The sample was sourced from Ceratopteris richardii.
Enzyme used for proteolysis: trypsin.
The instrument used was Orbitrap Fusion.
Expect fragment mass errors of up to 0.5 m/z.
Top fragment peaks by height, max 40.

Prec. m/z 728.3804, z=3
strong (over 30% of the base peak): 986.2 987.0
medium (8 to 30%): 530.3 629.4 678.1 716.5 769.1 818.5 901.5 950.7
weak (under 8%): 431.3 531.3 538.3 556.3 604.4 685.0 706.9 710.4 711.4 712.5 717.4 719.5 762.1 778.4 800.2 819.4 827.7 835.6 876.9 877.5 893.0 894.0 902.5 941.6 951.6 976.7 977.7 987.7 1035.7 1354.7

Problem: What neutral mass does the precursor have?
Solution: Applying (m/z − 1.00728) × 3 yields 2182.119 Da.

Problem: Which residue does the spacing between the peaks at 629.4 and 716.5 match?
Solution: The interval measures 87.1 and matches serine (S), residue mass 87.0.

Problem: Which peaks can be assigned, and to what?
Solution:
986.2: y17 2+
716.5: y6
530.3: y4
678.1: b12 2+
818.5: b15-H2O 2+
950.7: y16 2+
769.1: b14-H2O 2+
629.4: y5
717.4: y6 isotope
431.3: y3
531.3: y4 isotope
827.7: b15 2+
800.2: y13 2+
893.0: y15 2+
604.4: b11 2+
976.7: y8
706.9: y12 2+
1035.7: y18 2+
835.6: y14 2+
1354.7: b12

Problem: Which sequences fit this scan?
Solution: LVADDAWLHGEFISVVQQR - 99%

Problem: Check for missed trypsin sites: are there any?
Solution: None were missed.

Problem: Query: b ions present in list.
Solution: b11, b12 and b15.